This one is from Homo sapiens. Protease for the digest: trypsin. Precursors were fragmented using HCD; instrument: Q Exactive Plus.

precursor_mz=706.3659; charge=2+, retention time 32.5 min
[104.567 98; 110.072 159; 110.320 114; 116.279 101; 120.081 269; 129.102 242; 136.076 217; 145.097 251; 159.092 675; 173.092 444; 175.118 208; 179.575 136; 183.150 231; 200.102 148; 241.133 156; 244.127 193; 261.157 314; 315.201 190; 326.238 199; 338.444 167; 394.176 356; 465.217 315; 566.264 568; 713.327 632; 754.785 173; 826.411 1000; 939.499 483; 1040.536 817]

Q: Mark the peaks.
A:
394.18,y3
465.22,y4
566.26,y5
713.33,y6
826.41,y7
939.50,y8
1040.54,y9
173.09,b2
244.13,b3
129.10,y1-H2O
145.10,a2
200.10,internal AQ
261.16,internal LF
120.08,F immonium

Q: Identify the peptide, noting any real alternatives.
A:
1. TAAQTLLFTAC[Carbamidomethyl]SK | 99%

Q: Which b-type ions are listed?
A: b2 and b3.

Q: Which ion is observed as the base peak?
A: Identity of m/z 826.411: y7 - the last 7 residues (LFTACSK), charge 1+.

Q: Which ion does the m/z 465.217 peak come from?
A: Ion y4 is the peak at m/z 465.217: the last 4 residues (ACSK), charge 1+.